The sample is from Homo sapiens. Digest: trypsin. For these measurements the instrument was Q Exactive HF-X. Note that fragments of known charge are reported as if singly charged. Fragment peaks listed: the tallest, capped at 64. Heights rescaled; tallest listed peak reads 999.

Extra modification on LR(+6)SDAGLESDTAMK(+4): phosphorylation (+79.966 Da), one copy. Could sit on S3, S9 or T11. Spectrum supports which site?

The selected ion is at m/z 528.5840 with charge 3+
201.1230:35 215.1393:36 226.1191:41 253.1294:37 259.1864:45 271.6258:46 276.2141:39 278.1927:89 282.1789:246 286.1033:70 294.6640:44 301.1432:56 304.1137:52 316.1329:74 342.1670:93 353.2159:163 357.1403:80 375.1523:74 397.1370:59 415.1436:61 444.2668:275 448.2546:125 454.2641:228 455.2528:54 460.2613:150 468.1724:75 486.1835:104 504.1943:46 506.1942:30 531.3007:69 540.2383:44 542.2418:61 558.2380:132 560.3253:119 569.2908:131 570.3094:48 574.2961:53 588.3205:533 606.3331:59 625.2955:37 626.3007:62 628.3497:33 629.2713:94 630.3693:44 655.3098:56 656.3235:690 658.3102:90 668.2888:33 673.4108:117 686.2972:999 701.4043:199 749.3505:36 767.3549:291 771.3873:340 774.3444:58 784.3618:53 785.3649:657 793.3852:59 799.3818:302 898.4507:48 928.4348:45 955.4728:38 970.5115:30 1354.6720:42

Assigned site S3: LR(+6)S(ph)DAGLESDTAMK(+4). The observation of y6+ at 656.3235, b6+ at 686.2972 and y7+ at 785.3649 is consistent with S3 and inconsistent with S9. The modification must be on S3, not on T11, to fit y6+ at 656.3235, b6+ at 686.2972 and y7+ at 785.3649.

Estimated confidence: 99%
Ions assigned: 259.19 [b2-NH3+], 276.21 [b2+], 282.18 [y2+], 286.10 [int(SDT-H2O)], 294.66 [b6-H3PO4++], 304.11 [int(SDT)], 353.22 [y3+], 375.15 [int(SDTA)], 454.26 [y4+], 460.26 [b4-H3PO4+], 531.30 [b5-H3PO4+], 558.24 [b4+], 569.29 [y5+], 588.32 [b6-H3PO4+], 629.27 [b5+], 656.32 [y6+], 668.29 [b6-H2O+], 686.30 [b6+], 701.40 [b7-H3PO4+], 767.35 [y7-H2O+], 771.39 [a7+], 785.36 [y7+], 799.38 [b7+], 898.45 [y8+], 955.47 [y9+]